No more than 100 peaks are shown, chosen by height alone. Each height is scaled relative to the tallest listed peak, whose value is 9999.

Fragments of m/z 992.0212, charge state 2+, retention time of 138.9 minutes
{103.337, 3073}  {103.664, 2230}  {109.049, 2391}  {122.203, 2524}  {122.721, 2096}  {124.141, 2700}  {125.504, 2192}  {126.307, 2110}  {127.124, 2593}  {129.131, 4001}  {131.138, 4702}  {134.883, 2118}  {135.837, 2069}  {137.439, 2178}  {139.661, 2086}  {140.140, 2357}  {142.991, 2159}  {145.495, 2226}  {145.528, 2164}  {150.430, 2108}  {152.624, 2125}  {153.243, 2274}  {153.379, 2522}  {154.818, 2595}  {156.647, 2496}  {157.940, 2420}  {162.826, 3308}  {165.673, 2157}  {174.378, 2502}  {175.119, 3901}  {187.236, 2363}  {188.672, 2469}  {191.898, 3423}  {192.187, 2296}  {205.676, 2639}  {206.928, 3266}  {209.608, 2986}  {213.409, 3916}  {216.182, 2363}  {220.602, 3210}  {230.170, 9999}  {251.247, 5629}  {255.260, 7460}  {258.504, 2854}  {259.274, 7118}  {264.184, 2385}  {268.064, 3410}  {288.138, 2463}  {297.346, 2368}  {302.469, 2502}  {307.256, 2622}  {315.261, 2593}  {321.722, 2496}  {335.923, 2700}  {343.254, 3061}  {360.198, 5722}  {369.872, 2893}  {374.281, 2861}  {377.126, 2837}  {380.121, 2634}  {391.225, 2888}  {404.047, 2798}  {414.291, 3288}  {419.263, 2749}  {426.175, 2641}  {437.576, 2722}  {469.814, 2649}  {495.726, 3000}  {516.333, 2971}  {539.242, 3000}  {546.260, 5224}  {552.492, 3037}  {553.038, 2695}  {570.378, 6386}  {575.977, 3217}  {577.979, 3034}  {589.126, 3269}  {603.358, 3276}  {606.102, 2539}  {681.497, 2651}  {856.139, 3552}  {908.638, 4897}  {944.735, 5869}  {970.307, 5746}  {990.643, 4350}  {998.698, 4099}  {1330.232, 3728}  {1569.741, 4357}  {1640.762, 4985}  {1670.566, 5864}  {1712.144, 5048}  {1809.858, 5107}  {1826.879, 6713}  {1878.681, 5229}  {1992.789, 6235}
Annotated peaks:
* 127.124 = tag reporter
* 129.131 = tag reporter
* 131.138 = tag reporter
* 175.119 = y1
* 230.170 = intact tag
* 315.261 = a1
* 343.254 = b1
* 360.198 = y3
* 414.291 = b2
* 546.260 = y5
* 570.378 = b4
* 1569.741 = y15
* 1640.762 = y16
Possible peptides:
#1 (tmt)-LAVGLIGENEPDADGQR, probability 0.90
Formula: C81[13C]4H140N23[15N]O30 | Share of listed intensity explained: 19% | Cleavages seen: 6 of 16 | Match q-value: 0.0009 | Protein match: 3-hydroxyacyl-CoA dehydrogenase type-2 (U3GM45) | Taxon: Mytilus galloprovincialis | Neutral mass: 1982.028 Da

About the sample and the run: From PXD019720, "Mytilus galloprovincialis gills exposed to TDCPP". Sample species: Mytilus galloprovincialis. Protease used: trypsin. MS instrument: LTQ Orbitrap Elite.